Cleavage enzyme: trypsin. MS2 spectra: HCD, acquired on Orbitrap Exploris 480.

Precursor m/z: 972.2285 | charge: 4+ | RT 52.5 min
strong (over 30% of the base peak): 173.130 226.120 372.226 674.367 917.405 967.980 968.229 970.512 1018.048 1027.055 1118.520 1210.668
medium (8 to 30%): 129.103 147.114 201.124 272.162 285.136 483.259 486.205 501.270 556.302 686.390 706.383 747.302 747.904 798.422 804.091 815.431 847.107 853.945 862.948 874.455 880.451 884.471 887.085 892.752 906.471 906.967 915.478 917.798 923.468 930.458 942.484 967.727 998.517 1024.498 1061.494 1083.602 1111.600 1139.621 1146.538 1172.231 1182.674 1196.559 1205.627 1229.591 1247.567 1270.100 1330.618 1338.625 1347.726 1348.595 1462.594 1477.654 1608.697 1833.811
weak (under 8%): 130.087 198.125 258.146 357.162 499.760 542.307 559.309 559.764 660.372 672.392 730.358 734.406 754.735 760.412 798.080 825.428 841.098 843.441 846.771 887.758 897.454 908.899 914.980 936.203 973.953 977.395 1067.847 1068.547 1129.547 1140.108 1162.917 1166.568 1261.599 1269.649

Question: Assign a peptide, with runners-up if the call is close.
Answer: SIAIMRPN[Deamidated]NLVHFTESKLPQMETEGMDEGKEPQK
Confidence: fairly high, 95%
Could also be: nothing close

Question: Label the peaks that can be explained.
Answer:
y1-H2O: 129.103
y1-NH3: 130.087
y1: 147.114
a2: 173.130
int. PQ-CO: 198.125
b2: 201.124
int. PQ: 226.120
y2-NH3: 258.146
b3: 272.162
int. HF: 285.136
int. PQM: 357.162
y3: 372.226
y4-H2O: 483.259
int. PQME: 486.205
b9++: 499.760
y4: 501.270
b10++: 556.302
y10++: 559.764
b6: 672.392
b12++: 674.367
y6: 686.390
b13++: 747.904
b14++: 798.422
y7: 815.431
b22+++: 846.771
b22+++ M+1: 847.107
b15-H2O++: 853.945
b15++: 862.948
b23+++: 880.451
b8: 884.471
y23+++: 892.752
b16-H2O++: 897.454
b16++: 906.471
b16++ M+1: 906.967
y16-NH3++: 908.899
y16++: 917.405
b24+++: 923.468
y8: 930.458
b25+++: 942.484
p-H2O++++: 967.727
p-NH3++++: 967.980
p-NH3++++ M+1: 968.229
b17++: 970.512
y17++: 973.953
b9: 998.517
b18-H2O++: 1018.048
b27+++: 1024.498
b18++: 1027.055
y9: 1061.494
a10: 1083.602
b10: 1111.600
y10: 1118.520
b31+++: 1172.231
a11: 1182.674
y21++: 1196.559
b11: 1210.668
y11: 1247.567
b22++: 1269.649
y22++: 1270.100
y23++: 1338.625
b12: 1347.726
y13: 1477.654
y14: 1608.697
y16: 1833.811

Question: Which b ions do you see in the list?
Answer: b2, b3, b6, b8, b9, b10, b11, b12, b13, b14, b15, b16, b17, b18, b22, b23, b24, b25, b27 and b31.

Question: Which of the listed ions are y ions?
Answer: y1, y3, y4, y6, y7, y8, y9, y10, y11, y13, y14, y16, y17, y21, y22 and y23.

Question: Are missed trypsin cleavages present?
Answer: Missed cleavages: 2; C-terminal to K17 and K30.